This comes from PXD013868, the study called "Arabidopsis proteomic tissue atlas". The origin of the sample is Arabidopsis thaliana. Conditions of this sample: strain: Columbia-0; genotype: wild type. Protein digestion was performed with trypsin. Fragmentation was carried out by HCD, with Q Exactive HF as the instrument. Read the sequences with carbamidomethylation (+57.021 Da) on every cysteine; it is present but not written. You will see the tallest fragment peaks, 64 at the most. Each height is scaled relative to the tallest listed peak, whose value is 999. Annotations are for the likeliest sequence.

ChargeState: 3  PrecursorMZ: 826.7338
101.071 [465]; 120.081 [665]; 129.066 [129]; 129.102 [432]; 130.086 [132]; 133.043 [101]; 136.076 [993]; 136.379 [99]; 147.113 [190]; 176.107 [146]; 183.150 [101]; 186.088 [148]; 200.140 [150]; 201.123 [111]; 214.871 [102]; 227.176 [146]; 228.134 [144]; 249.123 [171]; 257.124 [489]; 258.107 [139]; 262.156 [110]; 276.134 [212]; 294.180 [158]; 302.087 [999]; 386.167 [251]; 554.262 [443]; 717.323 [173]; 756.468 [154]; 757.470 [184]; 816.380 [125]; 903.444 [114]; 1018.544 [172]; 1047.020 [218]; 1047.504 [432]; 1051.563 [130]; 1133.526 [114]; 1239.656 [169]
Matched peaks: {"147.113": "y1 +K", "554.262": "y4 +PM(ox)Y", "717.323": "y5 +Y", "1133.526": "y9", "1047.020": "y17^2", "129.066": "b2 +AG", "257.124": "b3 +Q", "386.167": "b4 +E", "129.102": "y1-H2O", "130.086": "y1-NH3", "101.071": "a2", "136.076": "Y immonium"}
Assignment: AGQEPEEIIHQISETVYPM(ox)YK, 90%
PTMs: oxidation on M19 | Molecular formula: C110H168N26O37S | Calculated mass: 2477.1784 Da | Explained intensity: 44% | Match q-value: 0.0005 | Measured neutral mass: 2477.180 Da | Stretches of unproven order: A1-G2, P5-I12, S13-V16, P18-Y20